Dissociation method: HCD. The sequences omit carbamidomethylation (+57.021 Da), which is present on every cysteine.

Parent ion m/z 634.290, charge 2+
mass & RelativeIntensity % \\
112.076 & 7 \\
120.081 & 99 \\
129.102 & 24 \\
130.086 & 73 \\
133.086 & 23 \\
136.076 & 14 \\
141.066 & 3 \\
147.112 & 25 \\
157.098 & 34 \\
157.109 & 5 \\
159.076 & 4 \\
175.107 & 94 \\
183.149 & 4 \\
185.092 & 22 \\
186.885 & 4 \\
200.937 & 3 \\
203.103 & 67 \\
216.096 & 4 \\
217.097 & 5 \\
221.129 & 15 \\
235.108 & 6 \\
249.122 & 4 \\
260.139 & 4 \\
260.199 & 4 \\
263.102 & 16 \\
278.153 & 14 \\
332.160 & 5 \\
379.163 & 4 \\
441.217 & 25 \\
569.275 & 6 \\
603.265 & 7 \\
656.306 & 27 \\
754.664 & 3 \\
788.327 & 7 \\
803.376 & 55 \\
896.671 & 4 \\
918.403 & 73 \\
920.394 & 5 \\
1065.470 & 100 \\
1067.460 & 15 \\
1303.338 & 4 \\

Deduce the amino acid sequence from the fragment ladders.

Precursor (2+) at m/z 634.290: neutral mass 1266.565 Da.

y ladder as read from the C-terminus, with water plus a proton (19.018) as the base:
y1 147.112: +128.094 = K
y2 278.153: +131.041 = M
y3 441.217: +163.064 = Y
y4 569.275: +128.058 = Q
y5 656.306: +87.031 = S
y6 803.376: +147.070 = F
y7 918.403: +115.027 = D
y8 1065.470: +147.067 = F
The last y ion falls 202.10 short of MH+, which corresponds to a mass that would fit T + T

That gives [202.10]FDFSQYMK; these steps do not settle the rest.

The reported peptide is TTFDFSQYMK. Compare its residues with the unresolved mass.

TT weighs 202.095, for the gap of 202.10.
The whole peptide comes to 1266.559 Da, against 1266.565 measured.

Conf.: 99%
Peak annotations: 120.081 imm. F; 129.102 y1-H2O; 130.086 y1-NH3; 136.076 imm. Y; 147.112 y1; 175.107 a2; 185.092 b2-H2O; 203.103 b2; 216.096 int(SQ); 217.097 int(FS-H2O); 221.129 int(TF-CO); 235.108 int(FS); 249.122 int(TF); 263.102 int(FD); 278.153 y2; 332.160 b3-H2O; 379.163 int(SQY); 441.217 y3; 569.275 y4; 656.306 y5; 803.376 y6; 918.403 y7; 1065.470 y8